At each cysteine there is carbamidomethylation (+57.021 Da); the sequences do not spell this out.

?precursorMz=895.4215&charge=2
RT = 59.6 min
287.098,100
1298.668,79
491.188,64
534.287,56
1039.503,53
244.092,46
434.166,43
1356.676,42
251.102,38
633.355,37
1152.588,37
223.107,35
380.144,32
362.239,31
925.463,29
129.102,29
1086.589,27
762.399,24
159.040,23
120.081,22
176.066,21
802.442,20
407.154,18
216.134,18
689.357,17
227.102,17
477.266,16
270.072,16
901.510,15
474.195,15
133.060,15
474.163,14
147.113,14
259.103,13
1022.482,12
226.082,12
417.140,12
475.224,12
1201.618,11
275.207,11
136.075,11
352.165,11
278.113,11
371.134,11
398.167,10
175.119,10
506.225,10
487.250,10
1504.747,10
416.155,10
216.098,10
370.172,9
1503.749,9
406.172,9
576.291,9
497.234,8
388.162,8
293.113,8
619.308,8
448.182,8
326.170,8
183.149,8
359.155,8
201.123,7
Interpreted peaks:
147.113 y1
275.207 y2
362.239 y3
477.266 y4
534.287 y5
633.355 y6
762.399 y7
925.463 y8
1039.503 y9
1152.588 y10
1356.676 y12
1503.749 y13
159.040 b1
287.098 b2
434.166 b3
491.188 b4
129.102 y1-H2O
1022.482 y9-NH3
270.072 b2-NH3
416.155 b3-H2O
417.140 b3-NH3
474.163 b4-NH3
259.103 a2
406.172 a3
216.134 SK internal
278.113 NY internal
293.113 YE internal
352.165 FGF internal
359.155 VGDS internal
407.154 NYE internal
506.225 NYEV internal
120.081 immonium F
136.075 immonium Y
1504.747 y13 isotope
Best hit: [+43.0058]-DQFGFINYEVGDSKK (almost certain, 99%)
Mass error: -1.9 ppm | Bond coverage: 14 of 14 | Protein match: Cold shock domain-containing protein E1 (CSDE1, O75534) | Species: Homo sapiens | Order not fixed by the main ion series: none

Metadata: The sample comes from Homo sapiens. The sample: clinical group: histologically normal; time: adult; material: CD4+ T cells; extract: basic reversed-phase peptide fractionation; method: basic reversed-phase fractionation, LTQ Orbitrap Elite; fraction: 07. Proteolysis was carried out with trypsin. Ions fragmented via HCD.